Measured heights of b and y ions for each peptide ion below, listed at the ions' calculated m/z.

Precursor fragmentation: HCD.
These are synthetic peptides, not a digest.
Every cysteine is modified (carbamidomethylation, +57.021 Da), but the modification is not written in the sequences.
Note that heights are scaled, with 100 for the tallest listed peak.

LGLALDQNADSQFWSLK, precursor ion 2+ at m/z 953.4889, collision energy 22
(147.113, 24%) <y1>;(171.113, 3%) <b2>;(260.197, 22%) <y2>;
(284.197, 33%) <b3>;(347.229, 100%) <y3>;(355.234, 81%) <b4>;
(468.318, 46%) <b5>;(533.308, 48%) <y4>;(583.345, 39%) <b6>;
(662.320, 2%) <y11++>;(680.377, 28%) <y5>;(711.404, 16%) <b7>;
(719.833, 3%) <y12++>;(776.376, 11%) <y13++>;(808.435, 17%) <y6>;
(811.894, 22%) <y14++>;(825.446, 10%) <b8>;(868.436, 15%) <y15++>;
(895.467, 25%) <y7>;(896.484, 24%) <b9>;(896.947, 7%) <y16++>;
(1010.494, 29%) <y8>;(1011.511, 27%) <b10>;(1081.531, 24%) <y9>;
(1098.543, 3%) <b11>;(1195.574, 27%) <y10>;(1226.601, 6%) <b12>;
(1323.633, 21%) <y11>;(1373.670, 8%) <b13>;(1438.660, 42%) <y12>;
(1551.744, 17%) <y13>;(1559.749, 9%) <b14>;(1622.781, 3%) <y14>;
(1759.865, 2%) <b16>

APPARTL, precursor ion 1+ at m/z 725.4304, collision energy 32
(169.097, 84%) <b2>;(266.150, 30%) <b3>;(337.187, 30%) <b4>;
(389.251, 19%) <y3>;(493.288, 100%) <b5>;(557.341, 42%) <y5>;
(594.336, 23%) <b6>;(654.393, 42%) <y6>

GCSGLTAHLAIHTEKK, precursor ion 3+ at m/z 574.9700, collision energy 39
(147.113, 85%) <y1>;(218.059, 95%) <b2>;(275.208, 90%) <y2>;
(305.091, 13%) <b3>;(404.250, 20%) <y3>;(505.298, 61%) <y4>;
(538.814, 54%) <y9++>;(624.857, 32%) <y11++>;(642.357, 85%) <y5>;
(660.330, 5%) <b13++>;(709.909, 26%) <y13++>;(753.425, 44%) <y14++>;
(755.441, 37%) <y6>;(826.478, 100%) <y7>;(939.562, 85%) <y8>;
(1076.621, 47%) <y9>;(1147.658, 19%) <y10>;(1248.706, 12%) <y11>

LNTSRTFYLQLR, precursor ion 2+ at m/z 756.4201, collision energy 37
(175.119, 100%) <y1>;(228.134, 52%) <b2>;(288.203, 18%) <y2>;
(329.182, 8%) <b3>;(416.262, 14%) <y3>;(529.346, 21%) <y4>;
(572.315, 12%) <b5>;(592.333, 11%) <y9++>;(642.857, 9%) <y10++>;
(692.409, 39%) <y5>;(820.431, 18%) <b7>;(839.477, 41%) <y6>;
(940.525, 62%) <y7>;(983.495, 34%) <b8>;(1096.579, 34%) <b9>;
(1224.637, 38%) <b10>;(1337.721, 14%) <b11>

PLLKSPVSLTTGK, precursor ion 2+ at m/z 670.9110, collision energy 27
(147.113, 9%) <y1>;(204.134, 13%) <y2>;(211.144, 65%) <b2>;
(305.182, 14%) <y3>;(324.228, 50%) <b3>;(406.230, 13%) <y4>;
(452.323, 27%) <b4>;(468.300, 3%) <b9++>;(509.301, 6%) <y10++>;
(518.824, 3%) <b10++>;(519.314, 2%) <y5>;(539.355, 28%) <b5>;
(565.843, 30%) <y11++>;(606.346, 8%) <y6>;(622.385, 19%) <y12++>;
(735.476, 3%) <b7>;(802.467, 58%) <y8>;(889.499, 100%) <y9>;
(935.592, 5%) <b9>;(1017.594, 51%) <y10>;(1036.640, 6%) <b10>;
(1130.678, 40%) <y11>;(1137.688, 6%) <b11>;(1194.709, 3%) <b12>;
(1243.762, 4%) <y12>

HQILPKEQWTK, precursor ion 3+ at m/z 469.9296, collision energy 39
(147.113, 38%) <y1>;(248.160, 27%) <y2>;(266.125, 94%) <b2>;
(295.176, 1%) <b5++>;(379.209, 100%) <b3>;(410.222, 1%) <y6++>;
(423.745, 2%) <b7++>;(434.240, 22%) <y3>;(458.748, 10%) <y7++>;
(487.775, 1%) <b8++>;(492.293, 54%) <b4>;(562.298, 9%) <y4>;
(589.346, 3%) <b5>;(691.341, 23%) <y5>;(819.436, 14%) <y6>;
(916.489, 18%) <y7>;(1029.573, 1%) <y8>

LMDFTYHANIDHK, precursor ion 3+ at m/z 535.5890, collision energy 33
(147.113, 61%) <y1>;(200.103, 3%) <y3++>;(245.132, 28%) <b2>;
(284.172, 58%) <y2>;(360.159, 13%) <b3>;(399.199, 15%) <y3>;
(417.714, 24%) <y7++>;(499.246, 21%) <y8++>;(512.283, 7%) <y4>;
(549.770, 33%) <y9++>;(608.275, 6%) <b5>;(623.304, 34%) <y10++>;
(626.326, 19%) <y5>;(680.818, 100%) <y11++>;(697.363, 50%) <y6>;
(746.338, 54%) <y12++>;(834.422, 45%) <y7>;(997.485, 20%) <y8>;
(1093.477, 5%) <b9>;(1098.533, 10%) <y9>

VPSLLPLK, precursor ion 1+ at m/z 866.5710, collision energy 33
(147.113, 13%) <y1>;(197.128, 6%) <b2>;(260.197, 4%) <y2>;
(284.160, 11%) <b3>;(357.250, 100%) <y3>;(397.245, 39%) <b4>;
(470.334, 19%) <y4>;(510.329, 33%) <b5>;(583.418, 7%) <y5>;
(670.450, 4%) <y6>;(767.503, 9%) <y7>

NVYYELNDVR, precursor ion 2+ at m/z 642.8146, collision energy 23
(175.119, 2%) <y1>;(214.119, 46%) <b2>;(274.187, 8%) <y2>;
(377.182, 24%) <b3>;(389.214, 2%) <y3>;(503.257, 7%) <y4>;
(536.259, 16%) <y8++>;(540.245, 4%) <b4>;(585.793, 2%) <y9++>;
(616.341, 12%) <y5>;(669.288, 3%) <b5>;(745.384, 23%) <y6>;
(782.372, 2%) <b6>;(908.447, 47%) <y7>;(1011.442, 2%) <b8>;
(1071.510, 100%) <y8>

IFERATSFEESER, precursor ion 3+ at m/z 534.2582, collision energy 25
(175.119, 4%) <y1>;(261.160, 8%) <b2>;(304.162, 2%) <y2>;
(325.143, 1%) <y5++>;(359.698, 2%) <b6++>;(391.194, 15%) <y3>;
(398.677, 6%) <y6++>;(403.214, 2%) <b7++>;(442.193, 1%) <y7++>;
(476.748, 1%) <b8++>;(520.236, 32%) <y4>;(541.269, 3%) <b9++>;
(606.286, 5%) <y10++>;(617.341, 2%) <b5>;(649.279, 32%) <y5>;
(670.807, 69%) <y11++>;(718.388, 6%) <b6>;(744.342, 100%) <y12++>;
(796.347, 7%) <y6>;(805.420, 18%) <b7>;(883.379, 6%) <y7>;
(952.489, 10%) <b8>;(1081.531, 2%) <b9>

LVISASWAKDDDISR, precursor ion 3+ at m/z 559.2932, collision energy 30
(175.119, 2%) <y1>;(213.160, 25%) <b2>;(262.151, 1%) <y2>;
(375.235, 7%) <y3>;(460.228, 2%) <y8++>;(490.262, 3%) <y4>;
(553.267, 5%) <y9++>;(596.783, 11%) <y10++>;(605.289, 3%) <y5>;
(632.302, 14%) <y11++>;(675.818, 47%) <y12++>;(720.316, 9%) <y6>;
(732.360, 100%) <y13++>;(781.894, 12%) <y14++>;(848.411, 11%) <y7>;
(919.448, 13%) <y8>;(1105.527, 4%) <y9>;(1192.559, 2%) <y10>

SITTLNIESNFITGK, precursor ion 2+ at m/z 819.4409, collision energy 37
(147.113, 23%) <y1>;(201.123, 100%) <b2>;(204.134, 47%) <y2>;
(302.171, 25%) <b3>;(305.182, 98%) <y3>;(403.219, 9%) <b4>;
(418.266, 40%) <y4>;(565.334, 27%) <y5>;(679.377, 12%) <y6>;
(766.409, 37%) <y7>;(895.452, 50%) <y8>;(1008.536, 21%) <y9>;
(1122.579, 39%) <y10>;(1235.663, 14%) <y11>;(1336.711, 12%) <y12>

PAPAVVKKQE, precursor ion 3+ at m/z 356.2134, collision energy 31
(148.060, 21%) <y1>;(169.097, 100%) <b2>;(266.150, 12%) <b3>;
(276.119, 13%) <y2>;(316.192, 5%) <y5++>;(337.187, 57%) <b4>;
(365.727, 8%) <y6++>;(401.245, 14%) <y7++>;(404.214, 29%) <y3>;
(436.255, 17%) <b5>;(449.771, 66%) <y8++>;(485.290, 17%) <y9++>;
(532.309, 42%) <y4>;(631.377, 33%) <y5>;(730.446, 21%) <y6>;
(801.483, 23%) <y7>

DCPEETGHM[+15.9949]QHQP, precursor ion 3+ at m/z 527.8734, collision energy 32
(116.071, 18%) <y1>;(244.129, 5%) <y2>;(276.065, 54%) <b2>;
(381.188, 3%) <y3>;(397.174, 1%) <y6++>;(425.685, 2%) <y7++>;
(476.209, 5%) <y8++>;(540.730, 39%) <y9++>;(605.251, 24%) <y10++>;
(653.778, 100%) <y11++>;(656.282, 5%) <y5>;(793.341, 2%) <y6>;
(850.362, 3%) <y7>;(951.410, 3%) <y8>;(1080.453, 3%) <y9>